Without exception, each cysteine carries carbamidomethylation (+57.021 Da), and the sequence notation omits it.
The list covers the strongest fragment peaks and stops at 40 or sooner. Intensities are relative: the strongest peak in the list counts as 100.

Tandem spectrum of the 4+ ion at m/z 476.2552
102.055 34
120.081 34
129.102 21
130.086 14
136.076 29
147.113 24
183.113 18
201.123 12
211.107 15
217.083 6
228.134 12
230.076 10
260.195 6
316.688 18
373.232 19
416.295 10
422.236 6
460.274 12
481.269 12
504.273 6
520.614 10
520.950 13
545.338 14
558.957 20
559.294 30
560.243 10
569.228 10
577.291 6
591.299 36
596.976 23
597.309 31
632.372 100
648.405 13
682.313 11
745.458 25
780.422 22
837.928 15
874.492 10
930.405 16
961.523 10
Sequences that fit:
* LNDAERELSEISERLK | 99%
Mods: none | Elemental formula: C79H136N24O30 | Calculated mass: 1900.9854 Da | Mass error: +3.3 ppm | Species: Homo sapiens | Precursor neutral mass: 1900.992 Da
Ion assignments: {"y5": 632.372, "Imm-E": 102.055, "y15 3+ M+1": 597.309, "y14 3+ M+1": 559.294, "y6": 745.458, "y1": 147.113, "y15 3+": 596.976, "y13 2+": 780.422, "y1-H2O": 129.102, "y14 3+": 558.957, "y6 2+": 373.232, "y5 2+": 316.688, "internal LS-H2O": 183.113, "y14 2+": 837.928, "b2-NH3": 211.107, "y1-NH3": 130.086, "y4": 545.338, "y13 3+ M+1": 520.950, "b2": 228.134, "y8 2+": 481.269, "internal LS": 201.123, "b6-NH3": 682.313, "y3": 416.295, "internal ND": 230.076, "y13 3+": 520.614, "y8": 961.523, "y7": 874.492, "internal SE": 217.083, "y2": 260.195}

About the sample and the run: The biological material was derived from Homo sapiens. For digestion, trypsin was used. Peptides were fragmented with HCD.